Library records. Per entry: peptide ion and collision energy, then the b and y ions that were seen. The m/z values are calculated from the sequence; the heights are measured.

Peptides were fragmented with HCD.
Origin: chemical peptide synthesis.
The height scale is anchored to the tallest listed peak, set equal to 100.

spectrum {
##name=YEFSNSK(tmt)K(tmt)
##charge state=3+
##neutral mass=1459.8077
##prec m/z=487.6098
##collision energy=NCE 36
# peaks
(293.113,22.0) b2
(367.270,7.0) y2++
(376.276,15.0) y1
(410.786,16.0) y3++
(467.808,26.0) y4++
(511.324,60.0) y5++
(584.858,100.0) y6++
(649.379,23.0) y7++
}

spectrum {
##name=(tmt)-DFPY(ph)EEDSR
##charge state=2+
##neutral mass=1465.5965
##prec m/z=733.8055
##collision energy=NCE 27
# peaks
(175.119,10.0) y1
(262.151,100.0) y2
(345.197,27.0) b1
(377.178,6.0) y3
(492.266,22.0) b2
(506.221,4.0) y4
(832.348,1.0) b4
(961.391,4.0) b5
(975.346,11.0) y7
(1090.433,4.0) b6
(1122.414,12.0) y8
(1205.460,37.0) b7
(1292.492,1.0) b8
}

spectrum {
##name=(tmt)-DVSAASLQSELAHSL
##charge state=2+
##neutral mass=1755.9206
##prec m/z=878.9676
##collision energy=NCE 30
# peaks
(110.071,100.0) imm(H)
(345.197,41.0) b1
(356.193,99.0) y3
(427.230,27.0) y4
(444.266,19.0) b2
(531.298,14.0) b3
(540.314,13.0) y5
(602.335,20.0) b4
(673.372,42.0) b5
(760.404,37.0) b6
(769.904,72.0) b13++
(813.420,77.0) b14++
(873.488,46.0) b7
(1001.547,37.0) b8
(1088.578,12.0) b9
(1217.621,43.0) b10
(1330.705,45.0) b11
(1401.742,67.0) b12
}

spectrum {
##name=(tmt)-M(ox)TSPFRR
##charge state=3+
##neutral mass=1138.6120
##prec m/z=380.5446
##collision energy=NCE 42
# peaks
(166.114,4.0) y2++
(175.119,100.0) y1
(288.174,40.0) y4++
(331.220,6.0) y2
(331.690,89.0) y5++
(377.206,5.0) b1
(382.214,17.0) y6++
(478.288,5.0) y3
(575.341,5.0) y4
}

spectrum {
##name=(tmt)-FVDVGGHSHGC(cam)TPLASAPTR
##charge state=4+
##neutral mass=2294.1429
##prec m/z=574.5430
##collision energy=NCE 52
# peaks
(175.119,45.0) y1
(187.113,6.0) y3++
(276.167,7.0) y2
(373.219,24.0) y3
(377.239,40.0) b1
(444.257,12.0) y4
(452.223,3.0) y13+++
(457.259,9.0) y9++
(471.256,9.0) b7++
(476.307,25.0) b2
(514.772,7.0) b8++
(531.289,24.0) y5
(583.301,2.0) b9++
(591.334,100.0) b3
(602.326,30.0) y6
(611.812,7.0) b10++
(677.830,2.0) y13++
(690.402,9.0) b4
(715.410,5.0) y7
(747.424,12.0) b5
(804.445,28.0) b6
(812.462,4.0) y8
(913.510,6.0) y9
(941.504,7.0) b7
}

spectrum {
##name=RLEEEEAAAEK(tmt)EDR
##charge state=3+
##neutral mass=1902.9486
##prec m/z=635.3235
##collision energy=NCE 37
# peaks
(175.119,98.0) y1
(290.146,48.0) y2
(388.727,22.0) y4++
(393.685,5.0) b6++
(399.235,12.0) b3
(528.278,9.0) b4
(559.804,30.0) y8++
(624.325,17.0) y9++
(657.320,18.0) b5
(688.846,12.0) y10++
(743.391,11.0) b11++
(753.368,16.0) y11++
(786.363,31.0) b6
(807.912,34.0) b12++
(817.889,16.0) y12++
(857.400,36.0) b7
(865.426,88.0) b13++
(874.431,100.0) y13++
(928.437,8.0) b8
(1128.517,12.0) b10
}

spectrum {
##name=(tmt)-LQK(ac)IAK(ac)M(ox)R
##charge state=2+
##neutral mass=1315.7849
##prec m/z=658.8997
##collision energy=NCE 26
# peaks
(175.119,67.0) y1
(322.154,8.0) y2
(343.254,100.0) b1
(471.313,37.0) b2
(492.260,5.0) y3
(498.326,10.0) b6++
(641.418,48.0) b3
(676.381,16.0) y5
(754.502,45.0) b4
(825.540,31.0) b5
(846.487,9.0) y6
(974.545,24.0) y7
(995.645,27.0) b6
(1142.681,5.0) b7
}

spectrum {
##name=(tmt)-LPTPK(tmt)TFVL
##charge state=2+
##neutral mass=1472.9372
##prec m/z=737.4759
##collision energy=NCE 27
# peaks
(231.170,1.0) y2
(343.254,100.0) b1
(440.307,1.0) b2
(467.302,2.0) y6++
(498.336,4.0) b5++
(541.355,5.0) b3
(548.860,5.0) b6++
(566.352,12.0) y8++
(622.394,17.0) b7++
(671.929,50.0) b8++
(933.597,6.0) y6
(1034.645,1.0) y7
(1131.698,54.0) y8
}

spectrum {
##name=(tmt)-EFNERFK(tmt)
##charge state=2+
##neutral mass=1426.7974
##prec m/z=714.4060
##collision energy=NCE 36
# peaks
(359.213,76.0) b1
(376.276,76.0) y1
(453.238,26.0) b5++
(506.281,27.0) b2
(523.344,62.0) y2
(535.303,100.0) y6++
(620.324,29.0) b3
(679.445,59.0) y3
(749.367,58.0) b4
(808.488,14.0) y4
(905.468,40.0) b5
(922.531,15.0) y5
(1069.599,63.0) y6
}

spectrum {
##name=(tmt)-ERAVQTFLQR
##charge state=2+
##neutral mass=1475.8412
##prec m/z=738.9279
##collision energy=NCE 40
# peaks
(175.119,100.0) y1
(303.178,11.0) y2
(359.213,18.0) b1
(407.243,12.0) b5++
(416.262,8.0) y3
(457.766,28.0) b6++
(515.314,15.0) b2
(531.301,41.0) b7++
(559.825,19.0) y9++
(563.330,9.0) y4
(586.351,5.0) b3
(587.843,21.0) b8++
(651.872,16.0) b9++
(664.378,8.0) y5
(685.419,8.0) b4
(792.436,11.0) y6
(813.478,8.0) b5
(891.505,14.0) y7
(914.526,13.0) b6
(962.542,32.0) y8
(1061.594,22.0) b7
(1118.643,2.0) y9
(1174.678,16.0) b8
}

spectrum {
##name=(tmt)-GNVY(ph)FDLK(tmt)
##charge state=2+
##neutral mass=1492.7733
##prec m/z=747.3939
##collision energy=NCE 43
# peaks
(287.192,36.0) b1
(376.276,73.0) y1
(401.235,80.0) b2
(489.360,100.0) y2
(500.303,48.0) b3
(604.387,18.0) y3
(743.333,21.0) b4
(751.455,14.0) y4
(890.401,5.0) b5
(994.485,5.0) y5
(1005.428,35.0) b6
(1093.553,2.0) y6
(1118.512,4.0) b7
}

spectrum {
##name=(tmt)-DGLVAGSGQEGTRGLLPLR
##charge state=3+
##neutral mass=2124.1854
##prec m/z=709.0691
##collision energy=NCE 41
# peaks
(175.119,99.0) y1
(288.203,6.0) y2
(345.197,40.0) b1
(385.256,29.0) y3
(402.219,57.0) b2
(463.301,1.0) y8++
(491.811,6.0) y9++
(498.340,10.0) y4
(515.303,100.0) b3
(556.333,2.0) y10++
(611.424,4.0) y5
(614.371,64.0) b4
(668.445,23.0) y6
(685.408,23.0) b5
(729.381,5.0) b13++
(742.430,18.0) b6
(757.892,5.0) b14++
(814.434,6.0) b15++
(829.462,8.0) b7
(886.483,7.0) b8
(891.005,5.0) y18++
(1014.542,6.0) b9
(1143.584,3.0) b10
}

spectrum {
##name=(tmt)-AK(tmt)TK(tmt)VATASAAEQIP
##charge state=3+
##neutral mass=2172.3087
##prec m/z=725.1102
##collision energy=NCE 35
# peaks
(116.071,36.0) y1
(229.155,9.0) y2
(301.207,2.0) b1
(558.889,3.0) b4++
(608.423,4.0) b5++
(643.942,8.0) b6++
(658.465,2.0) b2
(694.466,11.0) b7++
(729.984,16.0) b8++
(759.513,4.0) b3
(773.500,25.0) b9++
(809.019,45.0) b10++
(844.537,56.0) b11++
(909.059,100.0) b12++
(973.088,77.0) b13++
(1029.630,2.0) b14++
}